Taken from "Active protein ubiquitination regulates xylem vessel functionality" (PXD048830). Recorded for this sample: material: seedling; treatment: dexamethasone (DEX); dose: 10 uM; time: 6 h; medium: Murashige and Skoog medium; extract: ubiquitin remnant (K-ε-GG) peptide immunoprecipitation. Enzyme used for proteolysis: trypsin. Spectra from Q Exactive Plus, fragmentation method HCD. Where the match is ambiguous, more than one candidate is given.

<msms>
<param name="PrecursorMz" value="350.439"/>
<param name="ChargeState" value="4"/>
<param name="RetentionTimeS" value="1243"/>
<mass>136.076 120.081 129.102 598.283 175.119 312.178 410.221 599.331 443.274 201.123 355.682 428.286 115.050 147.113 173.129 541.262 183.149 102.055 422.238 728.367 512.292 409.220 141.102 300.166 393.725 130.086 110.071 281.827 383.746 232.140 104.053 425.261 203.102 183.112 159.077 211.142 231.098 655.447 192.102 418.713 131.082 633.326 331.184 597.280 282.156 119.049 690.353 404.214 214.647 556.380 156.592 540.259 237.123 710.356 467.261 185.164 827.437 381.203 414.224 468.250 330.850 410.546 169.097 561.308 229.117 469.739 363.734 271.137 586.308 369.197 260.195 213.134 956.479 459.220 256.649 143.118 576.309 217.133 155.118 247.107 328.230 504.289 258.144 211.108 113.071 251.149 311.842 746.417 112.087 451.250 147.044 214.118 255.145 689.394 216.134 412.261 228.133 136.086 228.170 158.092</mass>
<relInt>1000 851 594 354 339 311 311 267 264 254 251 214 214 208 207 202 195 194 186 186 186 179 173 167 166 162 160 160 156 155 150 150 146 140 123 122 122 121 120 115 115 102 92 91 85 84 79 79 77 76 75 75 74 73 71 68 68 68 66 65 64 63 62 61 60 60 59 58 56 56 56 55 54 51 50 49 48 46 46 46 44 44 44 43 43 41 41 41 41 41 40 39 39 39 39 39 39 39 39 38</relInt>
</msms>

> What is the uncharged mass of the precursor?
The calculation (m/z − 1.00728) × 4 returns 1397.727 Da.

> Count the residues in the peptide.
11 amino acid residues.

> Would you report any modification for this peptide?
Yes - a diglycine remnant of ubiquitin on K3.

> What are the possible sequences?
LSK[GG]EVESSLHR - firm

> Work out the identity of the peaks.
ion	m/z
y1+	175.119
y2+	312.178
y2++	156.592
y3+	425.261
y3++	213.134
y4+	512.292
y4++	256.649
y5+	599.331
y5++	300.166
y6+	728.367
y7+	827.437
y7++	414.224
y8+	956.479
b2+	201.123
y1-NH3+	158.092
y6-H2O+	710.356
y6-H2O++	355.682
y8-H2O++	469.739
b2-H2O+	183.112
a2+	173.129
SK[GG]E internal	459.220
E immonium	102.055
H immonium	110.071
R-NH3 immonium	112.087

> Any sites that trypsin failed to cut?
None present.

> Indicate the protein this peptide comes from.
Sugar transporter ERD6-like 11 (At3g05165, Q94AF9), residues 214 to 224 (shared; other genes: 4).

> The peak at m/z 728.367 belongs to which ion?
m/z 728.367 is assigned as y6+, that is, the last 6 residues (ESSLHR), charge 1+.